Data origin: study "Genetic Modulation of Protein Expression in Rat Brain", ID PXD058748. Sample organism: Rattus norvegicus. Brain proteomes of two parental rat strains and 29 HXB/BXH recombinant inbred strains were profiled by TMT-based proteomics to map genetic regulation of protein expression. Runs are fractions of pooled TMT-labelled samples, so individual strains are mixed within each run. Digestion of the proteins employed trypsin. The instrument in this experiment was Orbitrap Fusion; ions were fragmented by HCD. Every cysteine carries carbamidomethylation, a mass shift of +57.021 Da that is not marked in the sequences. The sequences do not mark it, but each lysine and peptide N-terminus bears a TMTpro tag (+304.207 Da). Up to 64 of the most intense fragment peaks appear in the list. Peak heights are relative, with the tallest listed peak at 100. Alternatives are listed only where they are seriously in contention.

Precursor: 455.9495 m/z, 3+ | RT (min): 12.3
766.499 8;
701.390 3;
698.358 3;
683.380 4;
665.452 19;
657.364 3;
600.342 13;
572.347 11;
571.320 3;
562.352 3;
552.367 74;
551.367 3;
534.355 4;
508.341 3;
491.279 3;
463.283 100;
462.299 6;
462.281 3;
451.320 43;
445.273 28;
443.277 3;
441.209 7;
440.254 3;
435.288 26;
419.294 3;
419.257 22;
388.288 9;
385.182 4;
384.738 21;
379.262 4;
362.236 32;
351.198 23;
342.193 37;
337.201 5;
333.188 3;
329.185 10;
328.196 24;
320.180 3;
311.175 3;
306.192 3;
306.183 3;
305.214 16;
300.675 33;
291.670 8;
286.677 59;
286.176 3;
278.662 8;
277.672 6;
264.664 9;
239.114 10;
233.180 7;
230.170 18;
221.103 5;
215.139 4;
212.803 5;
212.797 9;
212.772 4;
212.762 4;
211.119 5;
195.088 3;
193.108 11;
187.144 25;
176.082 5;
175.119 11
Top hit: GTHTLTK, 98%
Chemical formula: C48[13C]14H106N12[15N]4O17; Precursor error: -0.5 ppm; Cleavages seen: 6 of 6; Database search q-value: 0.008; Source protein: Cystatin-C (Cst3, P14841); Measured neutral mass: 1364.827 Da; Order not fixed by the main ion series: none
Ions assigned: {"463.28": "b2", "552.37": "y2", "451.32": "y1", "342.19": "b4-H2O++", "300.68": "b3++", "362.24": "b1", "445.27": "b2-H2O", "435.29": "a2", "187.14": "int TL-CO", "351.20": "b4++", "665.45": "y3", "305.21": "tag ion", "600.34": "b3", "572.35": "a3", "239.11": "int TH", "291.67": "b3-H2O++", "766.50": "y4", "221.10": "int TH-H2O", "211.12": "int TH-CO", "534.36": "y2-H2O", "215.14": "int TL", "683.38": "b4-H2O", "443.28": "y5-H2O++", "701.39": "b4"}